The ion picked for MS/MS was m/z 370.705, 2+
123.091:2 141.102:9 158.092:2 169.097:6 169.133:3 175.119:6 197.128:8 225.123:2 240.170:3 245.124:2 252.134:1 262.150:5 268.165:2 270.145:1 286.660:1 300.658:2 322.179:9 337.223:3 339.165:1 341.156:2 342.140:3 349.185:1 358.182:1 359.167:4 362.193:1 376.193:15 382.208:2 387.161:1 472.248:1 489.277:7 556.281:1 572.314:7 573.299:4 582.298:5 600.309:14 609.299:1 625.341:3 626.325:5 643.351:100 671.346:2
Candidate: PATQAPR
Chance of being right: 85%
Next best: something unlisted, probability 15%
Modifications: none; Share of listed intensity explained: 60%; Bond coverage: 4 of 6; Observed mass: 739.395 Da; Peptide ends: one end was not made by the enzyme; Order not shown by the fragments: Q4-P6
Assigned peaks: y1 at 175.119 | y5 at 572.314 | y5++ at 286.660 | y6 at 643.351 | y6++ at 322.179 | b2 at 169.097 | b3 at 270.145 | y1-NH3 at 158.092 | y6-H2O at 625.341 | y6-NH3 at 626.325 | b3-H2O at 252.134 | a2 at 141.102 | parent-NH3++ at 362.193

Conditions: Species of origin: Marchantia polymorpha. Proteins were proteolysed with trypsin. For these measurements the instrument was Orbitrap Exploris 480 and fragmentation was done by HCD.